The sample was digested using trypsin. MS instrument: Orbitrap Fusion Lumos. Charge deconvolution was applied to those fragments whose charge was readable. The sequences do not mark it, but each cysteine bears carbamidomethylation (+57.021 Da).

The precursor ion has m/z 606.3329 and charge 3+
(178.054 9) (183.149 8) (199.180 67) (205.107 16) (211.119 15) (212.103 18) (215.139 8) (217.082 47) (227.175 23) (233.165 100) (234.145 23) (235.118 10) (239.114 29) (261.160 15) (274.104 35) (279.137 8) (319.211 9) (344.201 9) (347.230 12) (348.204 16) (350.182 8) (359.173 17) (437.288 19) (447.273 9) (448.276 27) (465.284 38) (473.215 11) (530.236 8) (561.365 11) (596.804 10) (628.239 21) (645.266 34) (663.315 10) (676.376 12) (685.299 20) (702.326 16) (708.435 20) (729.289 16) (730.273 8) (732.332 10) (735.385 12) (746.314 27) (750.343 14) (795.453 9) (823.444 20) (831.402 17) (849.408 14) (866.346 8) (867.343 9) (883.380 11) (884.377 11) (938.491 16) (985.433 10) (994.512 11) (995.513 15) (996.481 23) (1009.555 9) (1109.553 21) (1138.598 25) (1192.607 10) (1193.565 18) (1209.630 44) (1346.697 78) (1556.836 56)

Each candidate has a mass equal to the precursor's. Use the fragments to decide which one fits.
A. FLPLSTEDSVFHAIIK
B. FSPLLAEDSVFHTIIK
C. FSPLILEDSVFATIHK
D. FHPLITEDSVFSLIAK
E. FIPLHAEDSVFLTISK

E, FIPLHAEDSVFLTISK. b and y ions with a match: 3 for A, 0 for B, 0 for C, 1 for D and 12 for E.

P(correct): 99%
Labelled peaks:
| m/z | ion |
|---|---|
| 233.165 | a2 |
| 234.145 | y2 |
| 261.160 | b2 |
| 347.230 | y3 |
| 348.204 | int PLH |
| 448.276 | y4 |
| 561.365 | y5 |
| 596.804 | y11-17^2 |
| 663.315 | int PLHAED |
| 708.435 | y6 |
| 1009.555 | y9 |
| 1109.553 | b10 |
| 1138.598 | y10 |
| 1192.607 | y11-17 |
| 1209.630 | y11 |
| 1346.697 | y12 |
| 1556.836 | y14 |